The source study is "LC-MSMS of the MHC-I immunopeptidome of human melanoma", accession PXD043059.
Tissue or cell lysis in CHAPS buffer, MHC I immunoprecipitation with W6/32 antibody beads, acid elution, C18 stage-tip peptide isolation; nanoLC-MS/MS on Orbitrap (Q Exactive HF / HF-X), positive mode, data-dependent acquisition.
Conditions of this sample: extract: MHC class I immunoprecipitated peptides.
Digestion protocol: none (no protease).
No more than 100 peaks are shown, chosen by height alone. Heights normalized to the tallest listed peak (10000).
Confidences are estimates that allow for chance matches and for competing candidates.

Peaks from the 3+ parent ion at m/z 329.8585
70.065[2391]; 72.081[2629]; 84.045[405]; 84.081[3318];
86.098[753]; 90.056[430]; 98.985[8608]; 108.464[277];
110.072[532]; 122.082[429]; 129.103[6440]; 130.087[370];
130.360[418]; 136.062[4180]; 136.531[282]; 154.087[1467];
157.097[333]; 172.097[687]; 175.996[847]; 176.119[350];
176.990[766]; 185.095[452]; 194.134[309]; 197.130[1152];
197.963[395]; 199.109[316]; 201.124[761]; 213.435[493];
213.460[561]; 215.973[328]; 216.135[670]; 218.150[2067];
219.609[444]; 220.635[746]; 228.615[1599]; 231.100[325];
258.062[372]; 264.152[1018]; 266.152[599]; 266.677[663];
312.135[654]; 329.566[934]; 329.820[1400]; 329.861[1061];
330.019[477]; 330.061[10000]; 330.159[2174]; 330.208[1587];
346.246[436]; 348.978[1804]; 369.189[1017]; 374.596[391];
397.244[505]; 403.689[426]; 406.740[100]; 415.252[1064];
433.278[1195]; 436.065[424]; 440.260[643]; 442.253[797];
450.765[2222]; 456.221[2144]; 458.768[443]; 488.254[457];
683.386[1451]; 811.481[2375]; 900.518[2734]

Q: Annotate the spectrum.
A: imm(K-NH3) (84.081), imm(V) (72.081), imm(P) (70.065), y8++ (450.765), b4 (456.221), y2 (218.150), b4++ (228.615), internal PRDVSK (683.386), y4 (433.278), precursor+++ (329.861), internal PRD (369.189), y8-NH3++ (442.253), y2-NH3 (201.124), y5++ (266.677), b2 (185.095), b4-H2O++ (219.609), y3 (346.246), y1 (90.056), a2 (157.097)

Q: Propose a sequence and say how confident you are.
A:
1. SPRDVSKKA, secure

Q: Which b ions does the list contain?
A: b2 and b4.